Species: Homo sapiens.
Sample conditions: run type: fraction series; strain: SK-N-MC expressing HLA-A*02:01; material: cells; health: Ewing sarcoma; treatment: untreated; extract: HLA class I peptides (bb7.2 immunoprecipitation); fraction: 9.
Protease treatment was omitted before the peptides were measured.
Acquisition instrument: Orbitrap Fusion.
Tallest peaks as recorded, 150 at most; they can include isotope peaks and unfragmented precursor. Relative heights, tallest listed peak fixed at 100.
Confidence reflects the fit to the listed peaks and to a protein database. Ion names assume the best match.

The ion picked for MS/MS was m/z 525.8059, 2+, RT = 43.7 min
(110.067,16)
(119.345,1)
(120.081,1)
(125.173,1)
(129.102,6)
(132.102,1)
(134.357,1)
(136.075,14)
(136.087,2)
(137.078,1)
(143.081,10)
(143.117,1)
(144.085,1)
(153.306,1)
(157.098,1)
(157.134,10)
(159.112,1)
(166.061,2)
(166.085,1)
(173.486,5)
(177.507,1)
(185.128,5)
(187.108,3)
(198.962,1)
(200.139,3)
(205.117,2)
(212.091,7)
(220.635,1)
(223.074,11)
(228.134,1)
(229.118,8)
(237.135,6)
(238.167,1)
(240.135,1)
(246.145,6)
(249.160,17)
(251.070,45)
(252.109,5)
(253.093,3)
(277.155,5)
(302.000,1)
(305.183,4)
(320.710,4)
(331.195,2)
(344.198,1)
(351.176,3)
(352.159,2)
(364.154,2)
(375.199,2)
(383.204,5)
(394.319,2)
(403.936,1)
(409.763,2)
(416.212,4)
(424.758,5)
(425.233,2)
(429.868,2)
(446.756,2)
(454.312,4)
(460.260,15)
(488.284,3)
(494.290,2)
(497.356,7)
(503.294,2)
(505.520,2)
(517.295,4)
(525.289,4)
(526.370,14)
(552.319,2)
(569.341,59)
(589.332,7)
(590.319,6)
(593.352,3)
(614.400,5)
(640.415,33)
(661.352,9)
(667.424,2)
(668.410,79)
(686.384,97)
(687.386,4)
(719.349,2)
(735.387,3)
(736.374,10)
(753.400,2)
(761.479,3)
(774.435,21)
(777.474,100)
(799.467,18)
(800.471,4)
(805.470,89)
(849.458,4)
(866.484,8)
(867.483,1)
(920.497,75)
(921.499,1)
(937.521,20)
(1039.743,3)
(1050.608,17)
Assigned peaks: y1 (132.102), y2 (246.145), y3 (383.204), y6 (753.400), y7 (866.484), b2 (185.128), b4 (454.312), b5 (569.341), b6 (668.410), b7 (805.470), b8^2 (460.260), y2-18 (228.134), y2-17 (229.118), y6-18 (735.387), y6-17 (736.374), y7-17 (849.458), y7-17^2 (425.233), b5-17 (552.319), a2 (157.134), a6 (640.415), a7 (777.474), parent-17^2 (517.295), parent (1050.608), internal VHN (351.176), internal DVH (352.159), y7 isotope (867.483)
Top candidate: ALLRDVHNL
Est. probability: 98%
PTMs: none; Formula: C46H79N15O13; Precursor mass error: -0.9 ppm; Backbone bonds with an ion: 7 of 8; Source protein: Transcription initiation factor TFIID subunit 2 (TAF2, Q6P1X5); Observed mass: 1049.597 Da; Residues the ladder does not order: A1-L2